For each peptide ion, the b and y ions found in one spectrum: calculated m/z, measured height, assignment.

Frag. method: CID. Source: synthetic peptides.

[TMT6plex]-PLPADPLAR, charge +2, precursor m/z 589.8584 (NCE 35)
440.31 : 0.08 = b2
456.29 : 1.00 = y4
608.40 : 0.01 = b4
723.42 : 0.98 = b5
739.41 : 0.05 = y7
1004.60 : 0.02 = b8

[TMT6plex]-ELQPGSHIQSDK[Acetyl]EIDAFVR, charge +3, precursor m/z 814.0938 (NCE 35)
274.19 : 0.04 = y2
359.21 : 0.14 = b1
360.71 : 0.02 = y6 2+
421.26 : 0.10 = y3
472.30 : 0.21 = b2
489.76 : 0.95 = b7 2+
492.29 : 0.78 = y4
510.28 : 0.01 = y8 2+
546.31 : 0.60 = b8 2+
600.36 : 1.00 = b3
607.32 : 0.30 = y5
610.34 : 0.50 = b9 2+
611.31 : 0.28 = y10 2+
653.85 : 0.11 = b10 2+
675.34 : 0.06 = y11 2+
697.41 : 0.04 = b4
711.36 : 0.56 = b11 2+
720.40 : 0.29 = y6
731.88 : 0.05 = y12 2+
754.43 : 0.30 = b5
796.42 : 0.42 = b12 2+
800.41 : 0.21 = y13 2+
841.46 : 0.60 = b6
843.93 : 0.09 = y14 2+
849.45 : 0.25 = y7
860.94 : 0.61 = b13 2+
872.44 : 0.03 = y15 2+
917.48 : 0.29 = b14 2+
920.96 : 0.48 = y16 2+
974.99 : 0.97 = b15 2+
978.52 : 0.33 = b7
984.99 : 0.02 = y17 2+
1010.51 : 0.32 = b16 2+
1019.55 : 0.49 = y8
1041.53 : 0.08 = y18 2+
1084.05 : 0.13 = b17 2+
1091.60 : 0.15 = b8
1133.58 : 0.29 = b18 2+
1134.58 : 0.42 = y9
1219.66 : 0.08 = b9
1221.61 : 0.72 = y10
1306.70 : 0.02 = b10
1349.67 : 0.70 = y11
1421.72 : 0.03 = b11
1462.75 : 0.22 = y12
1599.81 : 0.01 = y13

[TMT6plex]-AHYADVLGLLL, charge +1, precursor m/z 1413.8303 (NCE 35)
438.27 : 0.04 = b2
601.33 : 0.09 = b3
672.37 : 0.09 = b4
787.39 : 0.61 = b5
886.46 : 0.43 = b6
999.55 : 0.50 = b7
1056.57 : 0.47 = b8
1113.63 : 0.05 = y10
1169.65 : 1.00 = b9
1282.74 : 0.95 = b10

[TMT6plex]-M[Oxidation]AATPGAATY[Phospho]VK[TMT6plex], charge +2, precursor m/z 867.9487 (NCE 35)
376.28 : 0.20 = y1
377.21 : 0.10 = b1
448.24 : 0.06 = b2
475.34 : 0.07 = y2
519.28 : 0.16 = b3
558.29 : 0.02 = y8 2+
620.33 : 0.45 = b4
717.38 : 0.03 = b5
718.37 : 0.06 = y3
774.40 : 0.04 = b6
819.42 : 0.92 = y4
845.44 : 0.13 = b7
890.46 : 0.13 = y5
916.48 : 0.06 = b8
961.50 : 0.08 = y6
1017.52 : 0.15 = b9
1018.52 : 0.28 = y7
1115.57 : 1.00 = y8
1216.62 : 0.09 = y9
1260.55 : 0.02 = b10
1287.65 : 0.07 = y10
1358.69 : 0.08 = y11
1359.62 : 0.13 = b11

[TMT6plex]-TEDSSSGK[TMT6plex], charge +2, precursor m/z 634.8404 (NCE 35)
331.22 : 0.07 = b1
376.28 : 0.04 = y1
433.30 : 0.09 = y2
460.26 : 0.15 = b2
520.33 : 0.11 = y3
575.29 : 0.93 = b3
607.36 : 0.11 = y4
662.32 : 0.06 = b4
694.39 : 1.00 = y5
749.35 : 0.05 = b5
809.42 : 0.20 = y6
836.38 : 0.04 = b6
893.40 : 0.04 = b7
938.46 : 0.11 = y7

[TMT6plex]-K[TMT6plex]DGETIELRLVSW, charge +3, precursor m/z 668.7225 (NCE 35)
205.10 : 0.03 = y1
292.13 : 0.07 = y2
294.22 : 0.04 = b1 2+
351.73 : 0.79 = b2 2+
380.24 : 0.04 = b3 2+
444.76 : 0.29 = b4 2+
495.29 : 0.16 = b5 2+
551.83 : 0.15 = b6 2+
558.82 : 0.04 = y9 2+
587.43 : 0.07 = b1
616.35 : 1.00 = b7 2+
623.35 : 0.01 = y10 2+
651.86 : 0.01 = y11 2+
660.38 : 0.03 = y5
672.89 : 0.05 = b8 2+
702.46 : 0.04 = b2
750.94 : 0.07 = b9 2+
759.48 : 0.01 = b3
773.47 : 0.44 = y6
807.48 : 0.10 = b10 2+
857.02 : 0.21 = b11 2+
888.52 : 0.08 = b4
900.54 : 0.11 = b12 2+
902.51 : 0.14 = y7
989.57 : 0.01 = b5
1015.59 : 0.07 = y8
1116.64 : 0.14 = y9
1231.69 : 0.01 = b7
1302.71 : 0.23 = y11
1417.73 : 0.03 = y12

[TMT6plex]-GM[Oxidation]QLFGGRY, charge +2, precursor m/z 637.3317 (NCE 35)
287.19 : 0.03 = b1
338.18 : 0.01 = y2
395.20 : 0.04 = y3
434.23 : 0.04 = b2
452.23 : 0.15 = y4
546.79 : 1.00 = b8 2+
562.29 : 0.19 = b3
599.29 : 0.10 = y5
675.37 : 0.18 = b4
712.38 : 0.06 = y6
822.44 : 0.24 = b5
840.44 : 0.09 = y7
879.46 : 0.07 = b6
936.48 : 0.06 = b7
987.47 : 0.03 = y8

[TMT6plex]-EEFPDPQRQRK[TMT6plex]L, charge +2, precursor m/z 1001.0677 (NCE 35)
359.21 : 0.02 = b1
488.26 : 0.06 = b2
489.36 : 0.02 = y2
577.87 : 0.22 = y7 2+
635.32 : 0.08 = b3
756.89 : 0.02 = b10 2+
757.44 : 0.07 = y10 2+
773.52 : 0.02 = y4
821.96 : 0.05 = y11 2+
847.40 : 1.00 = b5
944.46 : 0.07 = b6
1154.73 : 0.93 = y7
1513.88 : 0.02 = y10

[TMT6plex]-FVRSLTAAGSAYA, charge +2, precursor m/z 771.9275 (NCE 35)
253.12 : 0.03 = y2
377.24 : 0.02 = b1
467.29 : 0.02 = b6 2+
476.31 : 0.02 = b2
502.81 : 0.03 = b7 2+
538.33 : 0.09 = b8 2+
539.25 : 0.01 = y6
566.84 : 0.09 = b9 2+
583.81 : 0.01 = y12 2+
610.28 : 0.43 = y7
632.41 : 0.08 = b3
645.87 : 1.00 = b11 2+
711.33 : 0.01 = y8
719.44 : 0.02 = b4
727.40 : 0.58 = b12 2+
832.52 : 0.03 = b5
933.57 : 0.04 = b6
1004.61 : 0.07 = b7
1067.55 : 0.03 = y11
1075.65 : 0.09 = b8
1132.67 : 0.06 = b9
1166.62 : 0.04 = y12
1219.70 : 0.05 = b10
1290.74 : 0.15 = b11

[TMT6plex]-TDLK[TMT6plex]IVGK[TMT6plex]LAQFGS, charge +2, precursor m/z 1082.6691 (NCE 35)
446.24 : 0.10 = b2
559.33 : 0.03 = b3
624.88 : 0.07 = y10 2+
772.01 : 0.31 = b8 2+
803.51 : 0.03 = y11 2+
828.55 : 0.45 = b9 2+
860.05 : 0.90 = y12 2+
864.07 : 0.48 = b10 2+
916.59 : 0.28 = b4
917.56 : 0.17 = y13 2+
928.10 : 1.00 = b11 2+
979.58 : 0.10 = y7
1001.64 : 0.52 = b12 2+
1029.67 : 0.62 = b5
1030.15 : 0.28 = b13 2+
1036.60 : 0.45 = y8
1128.74 : 0.28 = b6
1135.67 : 0.10 = y9
1185.76 : 0.07 = b7
1248.75 : 0.10 = y10
1606.01 : 0.03 = y11
1719.09 : 0.10 = y12

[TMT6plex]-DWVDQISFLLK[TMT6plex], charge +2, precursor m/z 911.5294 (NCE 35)
345.20 : 0.29 = b1
376.28 : 0.31 = y1
489.36 : 0.17 = y2
531.28 : 0.17 = b2
539.35 : 0.02 = y7 2+
596.86 : 0.02 = y8 2+
602.44 : 0.17 = y3
630.34 : 0.21 = b3
739.43 : 0.10 = y10 2+
745.37 : 1.00 = b4
749.51 : 0.08 = y4
836.54 : 0.17 = y5
873.43 : 0.13 = b5
949.63 : 0.13 = y6
986.51 : 0.06 = b6
1073.55 : 0.04 = b7
1077.69 : 0.75 = y7
1192.71 : 0.35 = y8
1220.61 : 0.04 = b8
1291.78 : 0.08 = y9
1333.70 : 0.06 = b9
1446.78 : 0.13 = b10
1477.86 : 0.13 = y10

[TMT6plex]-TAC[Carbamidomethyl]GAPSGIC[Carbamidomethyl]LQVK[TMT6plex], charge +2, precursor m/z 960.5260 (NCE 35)
331.22 : 0.09 = b1
376.28 : 0.34 = y1
402.26 : 0.10 = b2
475.34 : 0.12 = y2
562.29 : 0.17 = b3
603.40 : 0.99 = y3
615.86 : 0.05 = y9 2+
619.31 : 0.26 = b4
690.34 : 0.87 = b5
716.49 : 0.12 = y4
759.90 : 0.01 = y12 2+
787.40 : 0.04 = b6
795.42 : 0.01 = y13 2+
874.43 : 0.14 = b7
876.52 : 0.30 = y5
931.45 : 0.11 = b8
989.60 : 0.02 = y6
1044.53 : 0.24 = b9
1046.62 : 0.13 = y7
1133.66 : 0.05 = y8
1204.57 : 0.18 = b10
1230.71 : 1.00 = y9
1301.74 : 0.14 = y10
1317.65 : 0.13 = b11
1358.77 : 0.10 = y11
1445.71 : 0.18 = b12
1518.80 : 0.12 = y12
1544.78 : 0.31 = b13
1589.83 : 0.07 = y13